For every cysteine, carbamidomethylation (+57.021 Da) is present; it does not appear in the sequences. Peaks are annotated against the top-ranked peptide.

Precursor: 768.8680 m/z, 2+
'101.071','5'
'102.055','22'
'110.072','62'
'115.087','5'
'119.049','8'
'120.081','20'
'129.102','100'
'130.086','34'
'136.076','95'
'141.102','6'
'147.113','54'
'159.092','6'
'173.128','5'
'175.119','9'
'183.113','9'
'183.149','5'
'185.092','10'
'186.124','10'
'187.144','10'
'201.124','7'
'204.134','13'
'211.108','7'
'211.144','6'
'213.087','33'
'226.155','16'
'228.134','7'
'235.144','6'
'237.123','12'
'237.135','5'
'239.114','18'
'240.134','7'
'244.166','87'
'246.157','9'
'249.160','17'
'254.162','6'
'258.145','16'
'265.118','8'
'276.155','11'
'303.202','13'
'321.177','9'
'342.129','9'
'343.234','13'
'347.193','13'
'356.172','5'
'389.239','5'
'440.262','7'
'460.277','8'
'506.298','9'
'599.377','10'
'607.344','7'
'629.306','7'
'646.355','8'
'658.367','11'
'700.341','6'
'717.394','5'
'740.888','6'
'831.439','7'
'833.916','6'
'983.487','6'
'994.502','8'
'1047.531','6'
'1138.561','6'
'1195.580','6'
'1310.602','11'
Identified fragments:
ion	m/z
y1	147.113
y2	276.155
y3	347.193
y4	460.277
y5	646.355
y6	717.394
y7	831.439
y8	994.502
y10	1138.561
y11	1195.580
b2	228.134
y1-H2O	129.102
y1-NH3	130.086
y2-H2O	258.145
b2-NH3	211.108
imm(E)	102.055
imm(Y)	136.076
imm(W)	159.092
Leading candidate: LNNGGSYNAWIAEK
Estimated confidence: 90%
Modifications: none
Calculated monoisotopic mass: 1535.7369 Da
Mass error: -10.0 ppm
Matched intensity: 43%
Bonds covered: 11 of 13
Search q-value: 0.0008
Measured neutral mass: 1535.721 Da
Residues whose order the peaks leave open: L1-N2, G5-S6

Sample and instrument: Proteolysis was carried out with trypsin. For these measurements the instrument was Q Exactive HF-X.